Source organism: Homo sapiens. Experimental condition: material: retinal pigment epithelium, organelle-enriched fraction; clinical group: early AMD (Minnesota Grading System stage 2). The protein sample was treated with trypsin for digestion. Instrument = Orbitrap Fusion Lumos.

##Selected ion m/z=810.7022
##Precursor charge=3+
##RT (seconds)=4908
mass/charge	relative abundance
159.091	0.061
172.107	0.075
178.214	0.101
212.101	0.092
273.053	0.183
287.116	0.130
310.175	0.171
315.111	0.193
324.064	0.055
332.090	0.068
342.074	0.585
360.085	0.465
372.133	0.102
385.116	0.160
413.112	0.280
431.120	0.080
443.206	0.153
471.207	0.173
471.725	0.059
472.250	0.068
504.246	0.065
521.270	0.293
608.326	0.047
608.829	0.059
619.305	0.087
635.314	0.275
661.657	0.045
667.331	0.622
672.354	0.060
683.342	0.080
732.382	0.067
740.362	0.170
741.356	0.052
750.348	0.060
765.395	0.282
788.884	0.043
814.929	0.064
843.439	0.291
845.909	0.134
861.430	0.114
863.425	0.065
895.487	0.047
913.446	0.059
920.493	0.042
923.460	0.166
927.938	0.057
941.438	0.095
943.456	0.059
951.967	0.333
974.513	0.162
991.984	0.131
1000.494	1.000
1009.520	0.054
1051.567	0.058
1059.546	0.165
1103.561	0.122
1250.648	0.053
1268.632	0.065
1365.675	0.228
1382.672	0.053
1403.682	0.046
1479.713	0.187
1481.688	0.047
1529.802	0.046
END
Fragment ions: 310.18 y2 +YK; 521.27 y4 +PN; 635.31 y5 +N; 750.35 y6 +D; 863.43 y7 +I; 1059.55 y9 +PV; 608.33 y10(2+) +R; 672.35 y11(2+) +Q; 765.40 y12(2+) +W; 814.93 y13(2+) +V; 843.44 y14(2+) +G; 923.46 y15(2+) +C(cam); 951.97 y16(2+) +G; 1000.49 y17(2+) +P; 273.05 b2 +C(pyrocam)E; 360.09 b3 +S; 431.12 b4 +A; 504.25 y4-NH3; 943.46 y16-NH3(2+); 991.98 y17-NH3(2+); 342.07 b3-H2O; 413.11 b4-H2O; 332.09 a3; 212.10 internal-NP; 315.11 internal-PGC(cam); 372.13 internal-PGC(cam)G; 159.09 Imm-W; 608.83 y10(2+)+i
Proposed peptide: C(pyrocam)ESAPGC(cam)GVWQRPVIDNPNYK - 0.75